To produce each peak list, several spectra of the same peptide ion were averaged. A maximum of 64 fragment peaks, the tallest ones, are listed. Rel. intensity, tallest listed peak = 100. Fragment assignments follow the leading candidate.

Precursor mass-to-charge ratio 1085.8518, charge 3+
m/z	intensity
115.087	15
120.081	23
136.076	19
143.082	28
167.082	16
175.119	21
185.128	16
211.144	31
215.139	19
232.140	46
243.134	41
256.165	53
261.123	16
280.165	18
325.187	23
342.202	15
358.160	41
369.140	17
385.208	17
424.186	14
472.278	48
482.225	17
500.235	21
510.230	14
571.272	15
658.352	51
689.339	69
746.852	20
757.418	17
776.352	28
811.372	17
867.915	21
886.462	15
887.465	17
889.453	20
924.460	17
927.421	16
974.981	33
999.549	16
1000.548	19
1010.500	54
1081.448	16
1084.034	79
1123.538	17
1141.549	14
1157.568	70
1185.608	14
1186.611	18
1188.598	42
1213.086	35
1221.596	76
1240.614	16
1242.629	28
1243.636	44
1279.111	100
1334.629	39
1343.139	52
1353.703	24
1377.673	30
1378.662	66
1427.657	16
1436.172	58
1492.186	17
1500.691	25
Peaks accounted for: a2 = 115.087 | Imm-F = 120.081 | b2 = 143.082 | y1 = 175.119 | int. AL = 185.128 | int. TL = 215.139 | int. LE = 243.134 | b3 = 256.165 | int. LED = 358.160 | b4 = 385.208 | b5-18 = 482.225 | b5 = 500.235 | b6 = 571.272 | y12^2 = 689.339 | y13^2 = 746.852 | y14^2 = 811.372 | y15^2 = 867.915 | y16^2 = 924.460 | y17^2 = 974.981 | y18^2 = 1010.500 | y19^2 = 1084.034 | y20^2 = 1157.568 | y21-17^2 = 1213.086 | y21^2 = 1221.596 | y22^2 = 1279.111 | y23-17^2 = 1334.629 | y23^2 = 1343.139 | y12 = 1377.673 | y24^2 = 1378.662 | y25-17^2 = 1427.657 | y25^2 = 1436.172 | y26-17^2 = 1492.186 | y26^2 = 1500.691
Leading candidate: AALEDAQDQFFATLLEDSLVNAGMEMNRR
Estimated confidence: 99%
Modifications: none; Elemental formula: C138H219N39O48S2; Matched intensity: 63%

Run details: The biological source of the sample is Escherichia coli. The fragments were produced by HCD.